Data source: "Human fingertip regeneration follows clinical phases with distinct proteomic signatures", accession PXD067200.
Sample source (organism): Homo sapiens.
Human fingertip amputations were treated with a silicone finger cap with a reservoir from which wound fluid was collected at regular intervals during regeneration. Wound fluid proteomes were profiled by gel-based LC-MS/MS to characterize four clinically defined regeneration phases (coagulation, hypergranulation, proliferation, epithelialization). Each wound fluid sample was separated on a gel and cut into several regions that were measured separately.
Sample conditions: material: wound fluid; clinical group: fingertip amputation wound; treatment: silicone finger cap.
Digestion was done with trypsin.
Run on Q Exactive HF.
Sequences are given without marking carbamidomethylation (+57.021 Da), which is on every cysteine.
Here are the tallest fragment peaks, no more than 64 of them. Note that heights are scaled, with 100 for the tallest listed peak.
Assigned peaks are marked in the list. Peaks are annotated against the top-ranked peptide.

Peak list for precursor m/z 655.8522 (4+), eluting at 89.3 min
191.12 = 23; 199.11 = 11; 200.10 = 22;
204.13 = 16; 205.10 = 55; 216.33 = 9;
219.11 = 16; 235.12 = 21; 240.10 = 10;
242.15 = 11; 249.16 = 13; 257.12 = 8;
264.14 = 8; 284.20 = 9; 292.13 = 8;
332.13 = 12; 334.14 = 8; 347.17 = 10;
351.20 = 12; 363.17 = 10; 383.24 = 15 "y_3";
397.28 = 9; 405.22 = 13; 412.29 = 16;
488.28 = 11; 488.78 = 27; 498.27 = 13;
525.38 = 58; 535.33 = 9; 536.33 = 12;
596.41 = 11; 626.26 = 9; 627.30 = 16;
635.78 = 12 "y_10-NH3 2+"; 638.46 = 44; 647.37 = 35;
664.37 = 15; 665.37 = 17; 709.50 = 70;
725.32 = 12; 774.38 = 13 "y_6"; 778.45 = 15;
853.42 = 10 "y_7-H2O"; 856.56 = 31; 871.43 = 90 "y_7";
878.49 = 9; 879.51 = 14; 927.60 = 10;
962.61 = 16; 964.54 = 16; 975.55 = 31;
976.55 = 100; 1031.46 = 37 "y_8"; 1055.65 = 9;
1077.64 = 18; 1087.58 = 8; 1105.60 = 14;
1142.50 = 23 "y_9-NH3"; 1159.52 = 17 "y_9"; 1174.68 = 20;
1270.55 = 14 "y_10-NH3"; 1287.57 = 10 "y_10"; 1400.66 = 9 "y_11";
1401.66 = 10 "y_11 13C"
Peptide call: KGLVLIAFSQYLQQCPFDEHVK
Posterior probability: 0.90
Alternatives: n/a
Mods: only the fixed ones | Molecular formula: C121H186N30O33S | Mass error: +10.6 ppm | Backbone bonds with an ion: 7 of 21 | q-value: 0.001 | From protein: Albumin (ALB, P02769) | Protein positions: 44-65 | Taxon: Bos taurus | Observed mass: 2619.380 Da | Termini: one end was not made by the enzyme | Residues whose order the peaks leave open: K1-Y11, F17-E19, H20-K22